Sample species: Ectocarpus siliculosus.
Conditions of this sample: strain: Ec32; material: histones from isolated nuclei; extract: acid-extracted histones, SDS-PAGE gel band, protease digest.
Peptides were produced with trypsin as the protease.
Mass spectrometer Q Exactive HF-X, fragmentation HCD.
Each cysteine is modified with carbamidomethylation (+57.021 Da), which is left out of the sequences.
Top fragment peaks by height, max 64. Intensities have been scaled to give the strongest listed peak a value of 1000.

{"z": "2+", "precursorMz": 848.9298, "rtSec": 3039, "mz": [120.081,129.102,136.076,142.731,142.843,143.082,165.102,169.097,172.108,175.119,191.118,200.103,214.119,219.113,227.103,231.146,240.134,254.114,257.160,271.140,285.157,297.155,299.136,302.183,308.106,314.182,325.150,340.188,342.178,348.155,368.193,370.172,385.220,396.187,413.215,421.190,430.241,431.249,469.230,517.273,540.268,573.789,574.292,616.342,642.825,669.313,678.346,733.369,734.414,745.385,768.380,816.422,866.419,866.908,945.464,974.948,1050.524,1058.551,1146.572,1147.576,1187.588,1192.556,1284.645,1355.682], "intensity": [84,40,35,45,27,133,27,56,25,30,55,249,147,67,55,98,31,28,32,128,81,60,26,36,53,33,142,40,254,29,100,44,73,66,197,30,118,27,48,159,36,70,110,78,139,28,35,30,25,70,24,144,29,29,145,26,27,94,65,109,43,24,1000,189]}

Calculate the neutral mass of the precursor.
Mass (neutral) 1695.845 Da, computed as (m/z − 1.00728) × 2.

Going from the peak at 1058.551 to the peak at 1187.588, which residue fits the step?
Difference 129.037, in line with glutamate (E) (residue mass 129.043).

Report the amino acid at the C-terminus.
Arginine, symbol R.

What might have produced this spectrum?
#1 AAAQAPELEAEVSPTGR	almost certain, 99%

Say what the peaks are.
y1 +R at 175.119, y4 +PTG at 430.241, y5 +S at 517.273, y6 +V at 616.342, y7 +E at 745.385, y8 +A at 816.422, y9 +E at 945.464, y10 +L at 1058.551, y11 +E at 1187.588, y12 +P at 1284.645, y12++ at 642.825, y13 +A at 1355.682, y13++ at 678.346, b2 +AA at 143.082, b3 +A at 214.119, b4 +Q at 342.178, b5 +A at 413.215, y14-H2O++ at 733.369, b4-NH3 at 325.150, b5-NH3 at 396.187, a4 at 314.182, a5 at 385.220, internal AP at 169.097, internal AQ-CO at 172.108, internal AQ at 200.103, internal PE at 227.103, internal AAQ at 271.140, internal QAP at 297.155, internal PEL at 340.188, internal AQAP at 368.193, internal PELE at 469.230, internal PELEA at 540.268, internal PELEAE at 669.313

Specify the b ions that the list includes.
b2, b3, b4 and b5.

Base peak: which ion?
The identity of the m/z 1284.645 peak is y12: the last 12 residues (PELEAEVSPTGR), charge 1+.

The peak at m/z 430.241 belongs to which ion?
It is y4 at m/z 430.241: the last 4 residues (PTGR), charge 1+.